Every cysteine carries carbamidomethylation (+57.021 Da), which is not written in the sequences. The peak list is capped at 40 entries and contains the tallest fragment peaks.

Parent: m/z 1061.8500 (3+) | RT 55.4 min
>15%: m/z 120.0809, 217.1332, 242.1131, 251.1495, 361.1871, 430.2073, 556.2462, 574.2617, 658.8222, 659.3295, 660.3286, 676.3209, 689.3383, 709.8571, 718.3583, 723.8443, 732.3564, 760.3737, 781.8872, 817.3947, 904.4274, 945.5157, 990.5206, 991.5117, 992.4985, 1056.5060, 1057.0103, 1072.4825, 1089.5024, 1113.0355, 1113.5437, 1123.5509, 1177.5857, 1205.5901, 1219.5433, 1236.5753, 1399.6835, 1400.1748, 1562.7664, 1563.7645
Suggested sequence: [Carbamyl]-SVRSGPFGQIFRPDNFVFGQSGAGNNWAK
Certainty: strong
Competing matches: -
Mods: carbamylation on the N-terminus
Formula: C143H207N43O41
Monoisotopic mass: 3182.5435 Da
Measured neutral mass: 3182.528 Da
Annotation: 689.3383: y6 | 760.3737: y7 +A | 817.3947: y8 +G | 904.4274: y9 +S | 1089.5024: y11 +GQ | 1236.5753: y12 +F | 1056.5060: y19++ | 1205.5901: y22++ +GQI | 1399.6835: y26++ | 1072.4825: y11-NH3 | 1219.5433: y12-NH3 | 242.1131: int(SGP) | 361.1871: int(NFV) | 430.2073: int(PFGQ) | 120.0809: immonium F | 1057.0103: y19++ isotope | 1400.1748: y26++ isotope

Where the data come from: Sample from Homo sapiens. How were the ions fragmented? By HCD.